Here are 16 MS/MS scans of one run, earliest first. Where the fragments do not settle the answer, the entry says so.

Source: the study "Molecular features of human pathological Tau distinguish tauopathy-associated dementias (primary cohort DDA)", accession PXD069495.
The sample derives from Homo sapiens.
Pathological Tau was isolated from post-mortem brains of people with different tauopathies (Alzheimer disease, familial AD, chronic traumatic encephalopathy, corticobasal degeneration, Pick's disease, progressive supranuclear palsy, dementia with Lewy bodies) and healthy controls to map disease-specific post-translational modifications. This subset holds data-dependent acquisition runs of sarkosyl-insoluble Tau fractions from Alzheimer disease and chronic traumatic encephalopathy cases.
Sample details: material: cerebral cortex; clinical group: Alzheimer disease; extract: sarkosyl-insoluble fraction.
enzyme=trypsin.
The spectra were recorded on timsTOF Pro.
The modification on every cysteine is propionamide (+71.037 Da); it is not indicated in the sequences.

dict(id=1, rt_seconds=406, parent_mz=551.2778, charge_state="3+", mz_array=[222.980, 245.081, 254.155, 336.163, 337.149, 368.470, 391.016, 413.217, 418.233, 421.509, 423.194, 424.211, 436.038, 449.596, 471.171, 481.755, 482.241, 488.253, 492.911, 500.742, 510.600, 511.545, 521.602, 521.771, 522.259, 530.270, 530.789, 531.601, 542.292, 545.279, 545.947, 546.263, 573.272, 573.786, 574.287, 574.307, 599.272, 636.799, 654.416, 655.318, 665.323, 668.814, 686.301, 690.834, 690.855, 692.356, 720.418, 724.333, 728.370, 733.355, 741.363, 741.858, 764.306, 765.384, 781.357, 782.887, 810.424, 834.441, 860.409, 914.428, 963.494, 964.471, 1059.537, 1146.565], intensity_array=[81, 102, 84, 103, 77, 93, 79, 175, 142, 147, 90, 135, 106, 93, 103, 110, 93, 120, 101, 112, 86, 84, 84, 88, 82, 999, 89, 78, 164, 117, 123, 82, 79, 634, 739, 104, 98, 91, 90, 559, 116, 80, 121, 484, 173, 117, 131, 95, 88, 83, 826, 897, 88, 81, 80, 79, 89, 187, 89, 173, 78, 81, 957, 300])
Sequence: AVTAYSPEDEKKGEK 0.90
Formula: C71H114N18O27
Theoretical neutral mass: 1650.8101 Da
Bond coverage: 5 of 14
Source protein: Uncharacterized protein KIAA0513 (KIAA0513, O60268)
Species: Homo sapiens
Annotation: {"int PEDE": 471.171, "b5-H2O": 488.253, "y9^2+": 530.270, "precursor-H2O^3+": 545.279, "y10^2+": 573.786, "y10^2+ isotope": 574.287, "int PEDEK": 599.272, "y11^2+": 655.318, "y12^2+": 690.834, "y13^2+": 741.363, "y13^2+ isotope": 741.858, "y9": 1059.537, "y10": 1146.565}

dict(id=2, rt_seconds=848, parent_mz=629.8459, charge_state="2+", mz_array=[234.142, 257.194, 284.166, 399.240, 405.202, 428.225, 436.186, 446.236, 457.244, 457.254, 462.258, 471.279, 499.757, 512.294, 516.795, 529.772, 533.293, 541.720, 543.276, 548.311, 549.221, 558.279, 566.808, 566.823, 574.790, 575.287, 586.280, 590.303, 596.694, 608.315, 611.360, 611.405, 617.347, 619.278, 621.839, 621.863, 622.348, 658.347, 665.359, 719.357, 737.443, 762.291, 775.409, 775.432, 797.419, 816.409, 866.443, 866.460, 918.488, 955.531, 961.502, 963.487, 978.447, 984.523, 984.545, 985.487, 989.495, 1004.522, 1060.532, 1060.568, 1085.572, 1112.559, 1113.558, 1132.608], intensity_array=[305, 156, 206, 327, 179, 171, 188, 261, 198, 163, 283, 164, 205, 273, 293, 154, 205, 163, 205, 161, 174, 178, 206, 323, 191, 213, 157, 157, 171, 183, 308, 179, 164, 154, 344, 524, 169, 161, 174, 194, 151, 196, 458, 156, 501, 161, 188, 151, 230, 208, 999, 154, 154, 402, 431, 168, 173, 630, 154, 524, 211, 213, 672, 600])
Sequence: IRQNVADSVEK 0.90
Formula: C52H91N17O19
Theoretical neutral mass: 1257.6677 Da
Bond coverage: 5 of 10
Source protein: Phosphatidylinositol 3,4,5-trisphosphate-dependent Rac exchanger 1 protein (PREX1, Q8TCU6)
Species: Homo sapiens
Annotation: {"y4": 462.258, "b4": 512.294, "b5": 611.360, "b7": 797.419, "b8-H2O": 866.443, "y9": 989.495, "b10": 1112.559}
Looks chimeric with: KAVWLEKEEK (2+), giving y4 533.293, y7 961.502, b8 984.545, y8 1060.568

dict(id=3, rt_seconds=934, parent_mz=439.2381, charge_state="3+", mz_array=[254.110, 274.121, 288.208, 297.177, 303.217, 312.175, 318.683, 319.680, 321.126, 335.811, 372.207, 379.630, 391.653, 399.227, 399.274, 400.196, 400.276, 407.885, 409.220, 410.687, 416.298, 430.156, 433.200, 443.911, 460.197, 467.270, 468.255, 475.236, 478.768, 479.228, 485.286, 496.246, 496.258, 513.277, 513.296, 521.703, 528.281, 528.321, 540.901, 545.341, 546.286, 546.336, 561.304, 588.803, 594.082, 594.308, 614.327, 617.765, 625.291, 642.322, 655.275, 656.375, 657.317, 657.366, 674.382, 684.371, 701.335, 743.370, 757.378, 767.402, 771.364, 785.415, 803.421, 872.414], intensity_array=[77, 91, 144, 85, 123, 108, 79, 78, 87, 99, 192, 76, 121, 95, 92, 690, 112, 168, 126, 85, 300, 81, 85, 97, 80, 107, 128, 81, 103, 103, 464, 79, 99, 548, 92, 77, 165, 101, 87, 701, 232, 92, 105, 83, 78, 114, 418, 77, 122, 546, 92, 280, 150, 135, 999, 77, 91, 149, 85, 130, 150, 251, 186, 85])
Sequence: NRELEEELRK 0.99
Formula: C54H94N18O20
Theoretical neutral mass: 1314.6892 Da
Bond coverage: 6 of 9
Source protein: C-Jun-amino-terminal kinase-interacting protein 4 (SPAG9, O60271)
Species: Homo sapiens
Annotation: {"y2": 303.217, "y3-NH3": 399.274, "b3": 400.196, "y3": 416.298, "a4": 485.286, "b4-NH3": 496.246, "b4": 513.277, "int RELE": 528.281, "y4-NH3": 528.321, "y4": 545.341, "a5": 614.327, "b5-NH3": 625.291, "b5": 642.322, "y5-H2O": 656.375, "y5-NH3": 657.366, "y5": 674.382, "a6": 743.370, "b6": 771.364, "y6-H2O": 785.415, "y6": 803.421}

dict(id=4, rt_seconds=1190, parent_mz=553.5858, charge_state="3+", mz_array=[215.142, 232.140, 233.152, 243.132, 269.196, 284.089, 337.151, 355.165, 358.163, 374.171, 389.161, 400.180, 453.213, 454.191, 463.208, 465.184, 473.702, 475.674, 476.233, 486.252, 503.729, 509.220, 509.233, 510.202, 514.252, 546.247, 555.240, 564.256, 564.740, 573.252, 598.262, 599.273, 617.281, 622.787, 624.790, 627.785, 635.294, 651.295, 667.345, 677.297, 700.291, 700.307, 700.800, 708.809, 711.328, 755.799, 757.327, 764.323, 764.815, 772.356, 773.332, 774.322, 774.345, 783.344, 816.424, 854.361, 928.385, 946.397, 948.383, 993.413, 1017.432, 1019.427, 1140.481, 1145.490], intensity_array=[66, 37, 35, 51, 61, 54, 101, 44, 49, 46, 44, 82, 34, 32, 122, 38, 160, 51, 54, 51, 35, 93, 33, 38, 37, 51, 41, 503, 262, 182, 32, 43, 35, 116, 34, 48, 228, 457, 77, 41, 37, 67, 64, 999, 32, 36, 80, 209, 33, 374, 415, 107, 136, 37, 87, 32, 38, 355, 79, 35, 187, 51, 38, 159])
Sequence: LEDGVQACHATGCGR 0.99
Formula: C65H107N23O24S2
Theoretical neutral mass: 1657.7301 Da
Bond coverage: 12 of 14
Source protein: IgGFc-binding protein (FCGBP, Q9Y6R7)
Species: Homo sapiens
Annotation: {"a2": 215.142, "y2": 232.140, "b2": 243.132, "b3": 358.163, "y3-NH3": 389.161, "int DGVQ": 400.180, "y4": 463.208, "y8-NH3^2+": 465.184, "y8^2+": 473.702, "a5": 486.252, "b9-H2O^2+": 503.729, "y9^2+": 509.220, "b5": 514.252, "y5-H2O": 546.247, "y5": 564.256, "y10-NH3^2+": 564.740, "y10^2+": 573.252, "y6-H2O": 617.281, "y11^2+": 622.787, "y6": 635.294, "y12^2+": 651.295, "y13-NH3^2+": 700.291, "y13^2+": 708.809, "y14-H2O^2+": 764.323, "y14-NH3^2+": 764.815, "y7": 772.356, "y14^2+": 773.332, "y8-H2O": 928.385, "y8": 946.397, "y9": 1017.432, "y10": 1145.490}

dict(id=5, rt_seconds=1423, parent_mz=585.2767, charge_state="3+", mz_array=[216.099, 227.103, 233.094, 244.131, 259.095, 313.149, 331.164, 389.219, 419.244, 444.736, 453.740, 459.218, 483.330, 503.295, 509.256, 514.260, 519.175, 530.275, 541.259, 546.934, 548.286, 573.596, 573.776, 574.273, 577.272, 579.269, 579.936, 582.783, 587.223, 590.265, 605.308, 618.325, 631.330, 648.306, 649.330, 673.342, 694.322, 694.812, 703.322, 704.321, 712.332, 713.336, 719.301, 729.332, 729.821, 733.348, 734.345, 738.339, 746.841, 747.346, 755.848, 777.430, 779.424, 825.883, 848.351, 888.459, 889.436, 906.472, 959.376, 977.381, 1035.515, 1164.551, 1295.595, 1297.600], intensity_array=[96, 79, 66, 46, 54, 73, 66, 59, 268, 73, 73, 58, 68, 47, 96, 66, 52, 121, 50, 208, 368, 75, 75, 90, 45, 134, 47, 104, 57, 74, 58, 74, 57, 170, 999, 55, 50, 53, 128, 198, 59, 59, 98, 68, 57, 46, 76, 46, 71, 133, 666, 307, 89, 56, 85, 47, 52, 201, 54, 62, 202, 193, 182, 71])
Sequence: DKSQMEEEKTEMIR 0.99
Formula: C70H120N20O28S2
Theoretical neutral mass: 1752.8022 Da
Bond coverage: 11 of 13
Source protein: 1-phosphatidylinositol 4,5-bisphosphate phosphodiesterase beta-1 (PLCB1, Q9NQ66)
Species: Homo sapiens
Annotation: {"int SQ": 216.099, "b2-NH3": 227.103, "b2": 244.131, "int EE": 259.095, "b3-H2O": 313.149, "b3": 331.164, "y6^2+": 389.219, "y3": 419.244, "y7-H2O^2+": 444.736, "y7^2+": 453.740, "b4": 459.218, "y8-H2O^2+": 509.256, "int MEEE": 519.175, "y4-H2O": 530.275, "y13^3+": 546.934, "y4": 548.286, "y9-H2O^2+": 573.776, "y9-NH3^2+": 574.273, "precursor-H2O^3+": 579.269, "y9^2+": 582.783, "b5": 590.265, "y5-H2O": 631.330, "y10^2+": 648.306, "y5": 649.330, "y11-H2O^2+": 703.322, "y11^2+": 712.332, "b6": 719.301, "y12-H2O^2+": 746.841, "y12-NH3^2+": 747.346, "y12^2+": 755.848, "y6": 777.430, "b7": 848.351, "y7-H2O": 888.459, "y7-NH3": 889.436, "y7": 906.472, "b8-H2O": 959.376, "b8": 977.381, "y8": 1035.515, "y9": 1164.551, "y10": 1295.595}

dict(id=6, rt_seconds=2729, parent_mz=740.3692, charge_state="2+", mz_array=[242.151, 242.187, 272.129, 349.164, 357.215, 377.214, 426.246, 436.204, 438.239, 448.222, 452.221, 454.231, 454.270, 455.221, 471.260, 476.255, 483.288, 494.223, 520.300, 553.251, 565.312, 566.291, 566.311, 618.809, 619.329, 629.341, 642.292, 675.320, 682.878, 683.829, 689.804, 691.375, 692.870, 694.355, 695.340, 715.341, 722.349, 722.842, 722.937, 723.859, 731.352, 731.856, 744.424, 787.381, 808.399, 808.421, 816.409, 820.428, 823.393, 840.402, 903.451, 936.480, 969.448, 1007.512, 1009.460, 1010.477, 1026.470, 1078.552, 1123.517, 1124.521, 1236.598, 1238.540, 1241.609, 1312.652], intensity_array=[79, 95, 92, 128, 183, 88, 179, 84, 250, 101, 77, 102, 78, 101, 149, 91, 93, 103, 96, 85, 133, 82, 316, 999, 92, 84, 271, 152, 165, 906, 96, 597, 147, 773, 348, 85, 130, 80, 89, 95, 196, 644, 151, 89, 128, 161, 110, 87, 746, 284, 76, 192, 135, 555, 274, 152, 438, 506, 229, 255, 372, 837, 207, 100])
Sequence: DKPLGEGSFSICR 0.90
Formula: C63H102N18O21S
Theoretical neutral mass: 1478.7188 Da
Bond coverage: 5 of 12
Source protein: Ribosomal protein S6 kinase alpha-5 (RPS6KA5, O75582)
Species: Homo sapiens
Annotation: {"y2": 349.164, "int PLGEG": 454.231, "b4": 454.270, "b11^2+": 566.291, "y11^2+": 618.809, "precursor-H2O^2+": 731.352, "precursor-NH3^2+": 731.856, "y7": 840.402, "y8": 969.448, "y9-NH3": 1009.460, "y9": 1026.470, "y11": 1236.598}

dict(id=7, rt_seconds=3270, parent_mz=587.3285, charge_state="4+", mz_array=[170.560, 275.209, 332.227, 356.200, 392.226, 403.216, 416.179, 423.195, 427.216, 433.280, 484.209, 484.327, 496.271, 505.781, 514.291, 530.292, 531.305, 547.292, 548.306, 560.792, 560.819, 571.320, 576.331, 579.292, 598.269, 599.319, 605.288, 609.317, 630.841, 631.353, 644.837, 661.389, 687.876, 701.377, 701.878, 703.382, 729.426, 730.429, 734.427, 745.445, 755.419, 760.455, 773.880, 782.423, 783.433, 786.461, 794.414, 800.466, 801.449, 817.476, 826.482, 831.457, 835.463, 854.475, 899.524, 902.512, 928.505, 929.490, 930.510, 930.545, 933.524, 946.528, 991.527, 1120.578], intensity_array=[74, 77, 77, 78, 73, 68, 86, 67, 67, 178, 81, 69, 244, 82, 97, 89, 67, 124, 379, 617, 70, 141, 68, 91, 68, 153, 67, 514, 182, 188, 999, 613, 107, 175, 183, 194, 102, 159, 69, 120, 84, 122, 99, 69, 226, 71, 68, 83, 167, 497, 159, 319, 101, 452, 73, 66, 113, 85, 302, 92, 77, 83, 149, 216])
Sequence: RLEAELAAHEPAIQGVLDTGKK 0.99
Formula: C102H172N30O33
Theoretical neutral mass: 2345.2703 Da
Bond coverage: 15 of 21
Source protein: Spectrin alpha chain, non-erythrocytic 1 (SPTAN1, Q13813)
Species: Homo sapiens
Annotation: {"y2": 275.209, "y3": 332.227, "b7^2+": 392.226, "y4": 433.280, "b9^2+": 496.271, "y5-H2O": 530.292, "y5": 548.306, "b10^2+": 560.792, "a5": 571.320, "b5": 599.319, "b11^2+": 609.317, "b12^2+": 644.837, "y6": 661.389, "b13^2+": 701.377, "b13^2+ isotope": 701.878, "y7": 760.455, "y15^2+": 782.423, "b7": 783.433, "y8-NH3": 800.466, "y8": 817.476, "a8": 826.482, "b8": 854.475, "y9-NH3": 928.505, "y18-NH3^2+": 930.510, "b9": 991.527, "b10": 1120.578}

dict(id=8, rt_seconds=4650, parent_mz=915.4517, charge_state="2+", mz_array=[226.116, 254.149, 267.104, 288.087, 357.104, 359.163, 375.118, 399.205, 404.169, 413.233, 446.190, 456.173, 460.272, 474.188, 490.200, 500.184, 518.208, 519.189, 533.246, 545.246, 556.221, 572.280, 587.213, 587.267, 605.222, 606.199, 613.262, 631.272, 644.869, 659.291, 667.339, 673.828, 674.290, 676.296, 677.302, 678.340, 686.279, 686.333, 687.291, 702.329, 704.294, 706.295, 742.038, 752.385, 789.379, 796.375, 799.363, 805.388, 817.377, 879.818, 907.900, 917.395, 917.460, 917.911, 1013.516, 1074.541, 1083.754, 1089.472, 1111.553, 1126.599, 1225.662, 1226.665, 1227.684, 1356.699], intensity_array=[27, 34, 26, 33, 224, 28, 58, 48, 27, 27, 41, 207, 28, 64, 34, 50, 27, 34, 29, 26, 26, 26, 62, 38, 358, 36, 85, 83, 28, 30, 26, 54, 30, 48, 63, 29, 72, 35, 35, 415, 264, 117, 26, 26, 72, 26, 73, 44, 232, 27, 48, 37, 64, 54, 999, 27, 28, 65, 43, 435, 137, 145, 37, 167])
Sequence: DGDSVMVLPTIPEEEAK 0.90
Formula: C78H128N18O30S
Theoretical neutral mass: 1828.8764 Da
Bond coverage: 7 of 16
Source protein: Peroxiredoxin-6 (PRDX6, P30041)
Species: Homo sapiens
Annotation: {"b3": 288.087, "b4-H2O": 357.104, "b4": 375.118, "a5": 446.190, "b5-H2O": 456.173, "b5": 474.188, "int PEEEA": 556.221, "b6-H2O": 587.213, "y5-H2O": 587.267, "b6": 605.222, "a7": 676.296, "b7-H2O": 686.279, "y6": 702.329, "b7": 704.294, "a8": 789.379, "b8-H2O": 799.363, "b8": 817.377, "y9": 1013.516, "y10": 1126.599, "y11": 1225.662, "y11 isotope": 1226.665, "y12": 1356.699}

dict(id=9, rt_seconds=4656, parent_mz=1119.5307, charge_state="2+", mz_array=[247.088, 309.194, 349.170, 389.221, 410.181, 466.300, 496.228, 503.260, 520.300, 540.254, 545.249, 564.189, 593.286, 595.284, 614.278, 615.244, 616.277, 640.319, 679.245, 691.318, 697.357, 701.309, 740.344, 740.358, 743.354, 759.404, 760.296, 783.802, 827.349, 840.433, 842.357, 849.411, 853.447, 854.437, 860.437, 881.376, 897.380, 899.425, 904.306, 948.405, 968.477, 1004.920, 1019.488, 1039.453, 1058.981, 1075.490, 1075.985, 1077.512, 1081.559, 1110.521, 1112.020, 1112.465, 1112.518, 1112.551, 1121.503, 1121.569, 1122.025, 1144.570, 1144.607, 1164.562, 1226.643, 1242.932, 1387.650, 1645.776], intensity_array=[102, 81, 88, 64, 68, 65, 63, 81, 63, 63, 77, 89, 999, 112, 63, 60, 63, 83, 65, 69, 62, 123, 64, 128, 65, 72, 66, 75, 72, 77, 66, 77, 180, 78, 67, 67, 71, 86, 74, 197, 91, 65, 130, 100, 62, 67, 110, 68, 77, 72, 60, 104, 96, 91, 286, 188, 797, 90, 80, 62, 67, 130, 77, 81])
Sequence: QVEEQSAAANEEVLFPFCR 0.90
Formula: C97H148N26O33S
Theoretical neutral mass: 2237.0423 Da
Bond coverage: 8 of 18
Source protein: Centrosomal protein of 170 kDa (CEP170, Q5SW79)
Species: Homo sapiens
Annotation: {"y2": 349.170, "y3": 496.228, "y4": 593.286, "b5": 614.278, "b6": 701.309, "y5": 740.358, "y6": 853.447, "b9-NH3": 897.380, "y8": 1081.559, "precursor-H2O^2+": 1110.521, "b15": 1645.776}

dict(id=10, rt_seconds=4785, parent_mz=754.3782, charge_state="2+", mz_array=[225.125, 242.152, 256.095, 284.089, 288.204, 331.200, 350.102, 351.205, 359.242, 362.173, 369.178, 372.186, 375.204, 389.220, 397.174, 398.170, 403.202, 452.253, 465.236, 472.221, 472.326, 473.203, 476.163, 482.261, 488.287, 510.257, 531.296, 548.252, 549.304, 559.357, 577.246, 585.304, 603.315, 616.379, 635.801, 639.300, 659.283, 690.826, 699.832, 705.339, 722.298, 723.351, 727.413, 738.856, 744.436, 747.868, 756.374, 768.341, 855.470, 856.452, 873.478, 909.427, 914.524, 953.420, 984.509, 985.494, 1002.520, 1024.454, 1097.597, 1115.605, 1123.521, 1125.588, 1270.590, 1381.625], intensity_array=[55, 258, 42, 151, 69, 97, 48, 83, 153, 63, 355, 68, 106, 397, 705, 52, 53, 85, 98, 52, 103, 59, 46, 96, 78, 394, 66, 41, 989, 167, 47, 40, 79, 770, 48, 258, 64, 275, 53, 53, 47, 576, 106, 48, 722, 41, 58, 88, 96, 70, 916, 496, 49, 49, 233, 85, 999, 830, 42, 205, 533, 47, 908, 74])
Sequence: DSMM(+15.99)IEELLVPSK 0.35 / DSM(+15.99)MIEELLVPSK 0.15 / EFVDSGEKGRDLR 0.10
Annotation, taking the likeliest candidate: {"y3": 331.200, "y8": 914.524}

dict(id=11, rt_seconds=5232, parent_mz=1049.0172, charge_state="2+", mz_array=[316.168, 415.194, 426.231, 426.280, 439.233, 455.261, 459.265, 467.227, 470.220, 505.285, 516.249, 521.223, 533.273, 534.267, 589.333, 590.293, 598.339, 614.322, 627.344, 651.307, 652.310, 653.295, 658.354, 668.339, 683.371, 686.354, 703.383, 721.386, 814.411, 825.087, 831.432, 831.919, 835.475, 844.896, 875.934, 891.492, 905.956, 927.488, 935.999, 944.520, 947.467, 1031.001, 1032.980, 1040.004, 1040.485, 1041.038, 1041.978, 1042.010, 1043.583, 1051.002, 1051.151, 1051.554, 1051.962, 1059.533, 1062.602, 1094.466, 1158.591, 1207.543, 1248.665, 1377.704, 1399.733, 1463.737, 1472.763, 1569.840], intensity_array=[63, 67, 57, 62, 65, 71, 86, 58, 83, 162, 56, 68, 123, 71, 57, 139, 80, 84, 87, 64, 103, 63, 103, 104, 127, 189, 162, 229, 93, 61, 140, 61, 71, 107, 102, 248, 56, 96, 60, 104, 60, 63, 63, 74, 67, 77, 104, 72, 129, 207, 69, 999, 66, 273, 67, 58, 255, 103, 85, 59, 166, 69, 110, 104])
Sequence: AGAFCLSEDAGLGISSTASLR 0.90
Formula: C88H145N25O32S
Theoretical neutral mass: 2096.0208 Da
Bond coverage: 5 of 20
Annotation: {"b5": 521.223, "y7": 721.386, "y17^2+": 875.934, "y9": 891.492, "y11-H2O": 1043.583, "y15": 1463.737}

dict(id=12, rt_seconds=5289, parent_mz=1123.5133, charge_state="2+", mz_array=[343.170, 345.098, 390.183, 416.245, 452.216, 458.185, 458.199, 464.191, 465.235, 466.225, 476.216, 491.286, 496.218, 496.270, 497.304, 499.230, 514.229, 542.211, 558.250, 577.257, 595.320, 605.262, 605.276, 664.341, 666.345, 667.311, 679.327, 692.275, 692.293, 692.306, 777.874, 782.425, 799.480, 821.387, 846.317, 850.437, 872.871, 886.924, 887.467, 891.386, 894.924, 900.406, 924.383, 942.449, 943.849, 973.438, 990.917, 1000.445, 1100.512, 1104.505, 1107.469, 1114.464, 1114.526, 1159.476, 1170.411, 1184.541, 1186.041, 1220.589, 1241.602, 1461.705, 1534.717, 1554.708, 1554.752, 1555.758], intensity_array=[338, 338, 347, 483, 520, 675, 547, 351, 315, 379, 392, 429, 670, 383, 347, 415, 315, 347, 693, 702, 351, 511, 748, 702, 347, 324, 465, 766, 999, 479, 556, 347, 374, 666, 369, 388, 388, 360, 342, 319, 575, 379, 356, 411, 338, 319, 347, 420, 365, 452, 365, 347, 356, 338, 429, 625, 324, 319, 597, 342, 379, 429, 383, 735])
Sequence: DGDGIFSPGGAISNMYSIM(+15.99)AAR 0.55
Annotation: {"b4": 345.098, "b5": 458.185, "a6": 577.257, "b6": 605.262, "y6": 664.341, "b7": 692.293, "y15^2+": 777.874, "y16^2+": 821.387, "y17^2+": 894.924, "y18-H2O^2+": 942.449, "precursor-H2O^2+": 1114.526, "y15": 1554.752}

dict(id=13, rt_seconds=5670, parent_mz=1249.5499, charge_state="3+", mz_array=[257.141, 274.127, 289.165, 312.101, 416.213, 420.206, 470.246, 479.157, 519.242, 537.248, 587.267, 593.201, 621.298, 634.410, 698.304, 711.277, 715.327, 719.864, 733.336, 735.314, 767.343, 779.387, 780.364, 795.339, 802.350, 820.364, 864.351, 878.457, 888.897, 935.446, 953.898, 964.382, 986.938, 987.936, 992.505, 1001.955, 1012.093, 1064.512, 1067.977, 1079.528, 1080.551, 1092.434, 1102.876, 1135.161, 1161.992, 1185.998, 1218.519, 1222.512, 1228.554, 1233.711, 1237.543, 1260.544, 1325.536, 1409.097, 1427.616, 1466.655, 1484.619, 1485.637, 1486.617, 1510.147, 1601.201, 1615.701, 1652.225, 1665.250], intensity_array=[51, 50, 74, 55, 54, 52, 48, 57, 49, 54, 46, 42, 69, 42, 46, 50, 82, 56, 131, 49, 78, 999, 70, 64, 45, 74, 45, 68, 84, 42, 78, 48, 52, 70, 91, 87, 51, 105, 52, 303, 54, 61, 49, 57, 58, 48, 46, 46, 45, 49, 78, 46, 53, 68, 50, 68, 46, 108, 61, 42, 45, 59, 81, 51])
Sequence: AIMMASQSLMCGHQDVMVAGGMESMSNVPYVMNR 0.90
Formula: C153H252N44O49S8
Theoretical neutral mass: 3745.6345 Da
Bond coverage: 10 of 33
Source protein: Acetyl-CoA acetyltransferase, mitochondrial (ACAT1, P24752)
Species: Homo sapiens
Annotation: {"y2": 289.165, "int SQSL": 416.213, "y3": 420.206, "b6-H2O": 587.267, "b7-H2O": 715.327, "b7": 733.336, "y6": 779.387, "b8-H2O": 802.350, "b8": 820.364, "y7": 878.457, "y18^2+": 986.938, "y8": 992.505, "b10": 1064.512, "y9": 1079.528, "b24-NH3^2+": 1260.544, "b25-H2O^2+": 1325.536, "b28^2+": 1484.619}

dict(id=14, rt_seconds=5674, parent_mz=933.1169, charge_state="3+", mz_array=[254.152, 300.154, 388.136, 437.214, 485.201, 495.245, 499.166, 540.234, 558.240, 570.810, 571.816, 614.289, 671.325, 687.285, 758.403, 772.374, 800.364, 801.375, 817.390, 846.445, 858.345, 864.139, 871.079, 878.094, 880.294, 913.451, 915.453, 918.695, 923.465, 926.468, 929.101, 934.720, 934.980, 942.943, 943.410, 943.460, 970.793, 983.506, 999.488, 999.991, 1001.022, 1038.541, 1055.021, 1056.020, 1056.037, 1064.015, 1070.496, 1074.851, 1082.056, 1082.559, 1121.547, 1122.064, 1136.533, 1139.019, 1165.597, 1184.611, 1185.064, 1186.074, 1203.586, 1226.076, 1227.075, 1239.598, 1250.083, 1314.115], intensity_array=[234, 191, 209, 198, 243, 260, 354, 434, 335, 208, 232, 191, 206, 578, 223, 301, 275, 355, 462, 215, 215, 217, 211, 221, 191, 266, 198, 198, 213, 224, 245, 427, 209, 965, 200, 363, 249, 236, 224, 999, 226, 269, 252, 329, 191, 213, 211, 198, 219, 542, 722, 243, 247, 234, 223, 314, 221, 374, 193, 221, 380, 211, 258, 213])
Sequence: GIEEEEILPGFILCDPNNLCHSGR 0.90
Formula: C120H189N33O40S2
Theoretical neutral mass: 2796.3211 Da
Bond coverage: 7 of 23
Source protein: Eukaryotic peptide chain release factor GTP-binding subunit ERF3A (GSPT1, P15170)
Species: Homo sapiens
Annotation: {"b3": 300.154, "int EEE": 388.136, "b5-H2O": 540.234, "b5": 558.240, "b6": 687.285, "a7": 772.374, "b7": 800.364, "b8": 913.451, "y16^2+": 942.943, "y17^2+": 999.488, "y18^2+": 1056.037, "y20^2+": 1185.064, "y22^2+": 1314.115}

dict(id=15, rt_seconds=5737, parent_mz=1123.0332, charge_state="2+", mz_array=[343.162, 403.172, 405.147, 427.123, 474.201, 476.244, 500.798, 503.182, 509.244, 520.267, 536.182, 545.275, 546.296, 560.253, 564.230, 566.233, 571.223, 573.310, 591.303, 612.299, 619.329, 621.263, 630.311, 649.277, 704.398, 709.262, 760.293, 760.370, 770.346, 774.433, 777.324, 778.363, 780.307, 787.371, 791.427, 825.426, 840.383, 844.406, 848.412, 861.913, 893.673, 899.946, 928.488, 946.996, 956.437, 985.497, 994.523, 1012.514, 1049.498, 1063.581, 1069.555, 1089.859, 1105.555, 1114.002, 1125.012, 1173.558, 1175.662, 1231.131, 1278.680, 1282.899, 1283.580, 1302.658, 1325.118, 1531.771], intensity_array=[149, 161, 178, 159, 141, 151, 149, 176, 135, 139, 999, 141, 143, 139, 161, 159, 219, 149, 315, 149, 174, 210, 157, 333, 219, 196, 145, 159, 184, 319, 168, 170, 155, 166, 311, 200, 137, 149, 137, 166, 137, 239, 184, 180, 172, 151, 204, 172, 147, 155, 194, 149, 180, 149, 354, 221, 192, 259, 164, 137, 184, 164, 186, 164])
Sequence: M(+15.99)EQMLGAFQSDLSSISSEIR 0.80 / MEQM(+15.99)LGAFQSDLSSISSEIR 0.10
Same sequence; the site is what is uncertain.
Source protein: Vacuolar protein sorting-associated protein 52 homolog (VPS52, Q8N1B4)
Species: Homo sapiens
Annotation, taking the likeliest candidate: {"b3": 405.147, "b4": 536.182, "y10-NH3^2+": 545.275, "y5-H2O": 573.310, "y5": 591.303, "b5": 649.277, "y6": 704.398, "b7-NH3": 760.293, "b7": 777.324, "y7": 791.427, "y19^2+": 1049.498, "precursor-H2O^2+": 1114.002}

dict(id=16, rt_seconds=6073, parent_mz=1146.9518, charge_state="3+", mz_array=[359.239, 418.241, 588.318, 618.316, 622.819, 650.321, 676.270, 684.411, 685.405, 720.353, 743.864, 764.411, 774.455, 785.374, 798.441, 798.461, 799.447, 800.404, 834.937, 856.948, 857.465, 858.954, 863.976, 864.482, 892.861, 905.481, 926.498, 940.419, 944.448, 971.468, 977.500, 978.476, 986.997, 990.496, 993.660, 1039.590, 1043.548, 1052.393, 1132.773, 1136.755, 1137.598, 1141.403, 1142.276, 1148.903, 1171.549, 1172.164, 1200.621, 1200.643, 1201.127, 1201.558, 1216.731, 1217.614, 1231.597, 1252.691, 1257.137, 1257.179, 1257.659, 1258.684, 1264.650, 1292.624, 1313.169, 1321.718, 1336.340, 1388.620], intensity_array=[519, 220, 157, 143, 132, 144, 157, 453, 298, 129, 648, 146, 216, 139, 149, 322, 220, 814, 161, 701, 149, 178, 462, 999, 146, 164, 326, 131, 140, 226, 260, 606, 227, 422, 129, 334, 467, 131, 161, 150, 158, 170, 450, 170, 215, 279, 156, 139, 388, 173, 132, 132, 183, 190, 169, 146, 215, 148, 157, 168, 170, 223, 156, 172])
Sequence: KGQVLSVCVEEENIIPYITNVLQNPDLALR 0.90
Formula: C152H252N40O48S
Theoretical neutral mass: 3437.8228 Da
Bond coverage: 12 of 29
Source protein: Clathrin heavy chain 1 (CLTC, Q00610)
Species: Homo sapiens
Annotation: {"y3": 359.239, "y6": 684.411, "b13^2+": 743.864, "y7": 798.441, "b14^2+": 800.404, "b15^2+": 856.948, "y15^2+": 863.976, "b16^2+": 905.481, "y8": 926.498, "b17-NH3^2+": 978.476, "b17^2+": 986.997, "y9": 1039.590, "b18^2+": 1043.548, "b21^2+": 1200.621, "b21^2+ isotope": 1201.127, "y11": 1252.691, "b22^2+": 1257.179}